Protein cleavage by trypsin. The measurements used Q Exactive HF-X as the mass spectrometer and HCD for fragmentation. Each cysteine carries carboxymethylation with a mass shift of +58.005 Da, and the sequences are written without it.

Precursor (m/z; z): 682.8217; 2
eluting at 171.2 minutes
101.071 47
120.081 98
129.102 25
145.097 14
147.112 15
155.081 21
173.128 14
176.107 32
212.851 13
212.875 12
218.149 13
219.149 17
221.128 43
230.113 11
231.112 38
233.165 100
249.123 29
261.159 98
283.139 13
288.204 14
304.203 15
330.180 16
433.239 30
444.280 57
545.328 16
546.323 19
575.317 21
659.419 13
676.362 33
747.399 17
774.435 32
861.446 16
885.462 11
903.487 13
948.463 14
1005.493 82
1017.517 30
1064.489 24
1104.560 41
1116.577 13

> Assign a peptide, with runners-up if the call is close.
ATQCEDLLSQAK [very strong, 99%]

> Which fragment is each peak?
  101.071 immonium Q
  129.102 y1-H2O
  145.097 a2
  147.112 y1
  155.081 b2-H2O
  218.149 y2
  283.139 b3-H2O
  433.239 y4
  546.323 y5
  774.435 y7
  885.462 y8-H2O
  1064.489 y9

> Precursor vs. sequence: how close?
Using the theoretical m/z of 682.8217, one obtains an error of -0.1 ppm.

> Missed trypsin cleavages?
None present.